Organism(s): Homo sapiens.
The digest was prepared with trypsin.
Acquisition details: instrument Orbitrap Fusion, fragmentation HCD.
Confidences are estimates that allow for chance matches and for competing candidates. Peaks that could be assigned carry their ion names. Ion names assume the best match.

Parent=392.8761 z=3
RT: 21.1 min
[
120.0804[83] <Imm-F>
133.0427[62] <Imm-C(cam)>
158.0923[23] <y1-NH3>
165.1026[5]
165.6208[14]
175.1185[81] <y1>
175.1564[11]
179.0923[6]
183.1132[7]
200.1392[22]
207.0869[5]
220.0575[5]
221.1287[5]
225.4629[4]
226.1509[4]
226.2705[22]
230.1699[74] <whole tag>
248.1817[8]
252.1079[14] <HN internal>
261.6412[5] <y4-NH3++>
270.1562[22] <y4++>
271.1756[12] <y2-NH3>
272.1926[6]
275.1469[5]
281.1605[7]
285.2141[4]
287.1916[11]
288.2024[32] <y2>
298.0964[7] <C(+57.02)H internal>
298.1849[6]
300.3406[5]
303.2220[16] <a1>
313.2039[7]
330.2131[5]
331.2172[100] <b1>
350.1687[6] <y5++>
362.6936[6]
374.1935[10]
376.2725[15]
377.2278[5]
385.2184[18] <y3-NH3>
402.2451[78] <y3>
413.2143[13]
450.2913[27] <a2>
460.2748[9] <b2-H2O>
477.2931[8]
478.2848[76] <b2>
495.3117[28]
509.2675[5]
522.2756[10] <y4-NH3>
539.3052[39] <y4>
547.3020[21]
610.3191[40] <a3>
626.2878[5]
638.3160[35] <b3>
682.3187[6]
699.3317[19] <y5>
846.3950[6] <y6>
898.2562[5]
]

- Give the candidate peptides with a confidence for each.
  (+229.16)-TFC(+57.02)HNLR
Reliability: high

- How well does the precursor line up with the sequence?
  theoretical_mz=392.8764; error=-0.7 ppm.